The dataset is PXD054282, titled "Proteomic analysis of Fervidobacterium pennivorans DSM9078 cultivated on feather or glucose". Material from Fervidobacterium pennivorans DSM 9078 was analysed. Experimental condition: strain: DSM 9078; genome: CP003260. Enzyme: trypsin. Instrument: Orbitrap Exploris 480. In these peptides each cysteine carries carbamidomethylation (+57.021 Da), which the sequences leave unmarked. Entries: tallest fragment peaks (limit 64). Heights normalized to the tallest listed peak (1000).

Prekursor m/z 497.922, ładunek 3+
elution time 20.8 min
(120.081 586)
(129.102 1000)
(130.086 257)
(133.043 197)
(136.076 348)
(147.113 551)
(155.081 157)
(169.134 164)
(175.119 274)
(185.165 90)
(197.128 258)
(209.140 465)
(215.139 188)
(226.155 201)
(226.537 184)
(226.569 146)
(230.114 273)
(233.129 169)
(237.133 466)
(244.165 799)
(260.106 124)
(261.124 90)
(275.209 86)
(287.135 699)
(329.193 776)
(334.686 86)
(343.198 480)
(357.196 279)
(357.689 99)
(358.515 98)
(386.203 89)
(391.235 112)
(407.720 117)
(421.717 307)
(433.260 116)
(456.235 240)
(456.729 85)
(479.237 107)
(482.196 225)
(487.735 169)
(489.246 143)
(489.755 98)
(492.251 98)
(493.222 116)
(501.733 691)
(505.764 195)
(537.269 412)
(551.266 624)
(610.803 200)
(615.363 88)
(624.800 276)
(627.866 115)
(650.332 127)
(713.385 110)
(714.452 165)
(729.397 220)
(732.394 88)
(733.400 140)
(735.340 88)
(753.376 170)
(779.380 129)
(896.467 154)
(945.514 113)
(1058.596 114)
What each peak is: 147.113 y1, 244.165 y2, 391.235 y3, 650.332 y5, 779.380 y6, 713.385 b6, 357.196 b6^2, 421.717 b7^2, 501.733 b8^2, 551.266 b9^2, 624.800 b10^2, 129.102 y1-H2O, 130.086 y1-NH3, 226.155 y2-H2O, 493.222 b8-NH3^2, 492.251 precursor-NH3^3, 120.081 imm. F, 133.043 imm. C(cam)
Potential peptides:
  KRGFSHECVFPK | 99%
Chemical formula: C67H102N20O17S; Intensity explained: 41%; Bond coverage: 6 of 11; Protein: Alcohol dehydrogenase, class IV (Ferpe_1132, H9UCJ0); Protein positions: 150-161; Protein's organism: Fervidobacterium pennivorans; Measured neutral mass: 1490.744 Da